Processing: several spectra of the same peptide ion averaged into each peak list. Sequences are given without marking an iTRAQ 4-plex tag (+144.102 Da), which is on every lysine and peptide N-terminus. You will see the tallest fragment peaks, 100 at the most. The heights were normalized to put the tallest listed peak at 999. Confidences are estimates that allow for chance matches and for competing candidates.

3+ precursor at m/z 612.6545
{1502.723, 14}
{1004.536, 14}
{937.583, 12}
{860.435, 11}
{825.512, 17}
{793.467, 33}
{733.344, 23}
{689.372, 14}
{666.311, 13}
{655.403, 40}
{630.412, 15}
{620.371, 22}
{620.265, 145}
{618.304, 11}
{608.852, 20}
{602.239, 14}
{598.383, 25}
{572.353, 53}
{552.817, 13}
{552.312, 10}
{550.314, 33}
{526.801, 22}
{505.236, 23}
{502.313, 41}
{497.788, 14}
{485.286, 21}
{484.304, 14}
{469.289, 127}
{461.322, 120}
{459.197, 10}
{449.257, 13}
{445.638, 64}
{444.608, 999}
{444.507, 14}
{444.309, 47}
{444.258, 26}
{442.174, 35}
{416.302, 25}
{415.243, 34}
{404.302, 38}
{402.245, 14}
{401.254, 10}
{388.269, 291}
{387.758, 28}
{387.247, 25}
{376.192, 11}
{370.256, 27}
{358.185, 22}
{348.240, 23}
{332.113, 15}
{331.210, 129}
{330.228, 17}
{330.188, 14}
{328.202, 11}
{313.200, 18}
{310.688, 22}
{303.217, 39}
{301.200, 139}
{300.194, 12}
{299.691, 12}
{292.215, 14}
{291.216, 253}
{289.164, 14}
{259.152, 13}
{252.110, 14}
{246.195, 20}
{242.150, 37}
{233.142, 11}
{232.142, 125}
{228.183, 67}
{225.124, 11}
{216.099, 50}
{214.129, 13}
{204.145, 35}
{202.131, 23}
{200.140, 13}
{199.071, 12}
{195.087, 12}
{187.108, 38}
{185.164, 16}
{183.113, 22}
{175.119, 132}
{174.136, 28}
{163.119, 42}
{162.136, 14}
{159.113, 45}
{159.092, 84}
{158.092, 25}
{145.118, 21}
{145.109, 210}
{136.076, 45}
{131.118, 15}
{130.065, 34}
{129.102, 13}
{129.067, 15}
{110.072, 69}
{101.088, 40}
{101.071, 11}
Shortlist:
1. GSSEDLVNKQWER (confidence 90%)
Chemical formula: C73[13C]6H126N22[15N]2O26
Theoretical neutral mass: 1834.9417 Da
Order taken from the database: N8-K9, Q10-E12
Explained peaks:
ion	m/z
imm(Q)	101.07
cleaved tag	145.11
y1-17	158.09
imm(W)	159.09
a1	174.14
y1	175.12
b1	202.13
b2	289.16
b3-18	358.19
b3	376.19
b4	505.24
y7(2+)	552.31
y7(2+) iso1	552.82
y8(2+)	608.85
y4	618.30
b5	620.27
b6	733.34
y6	1004.54

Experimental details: Sampled organism(s): Arabidopsis thaliana. The peptide ions were fragmented by HCD.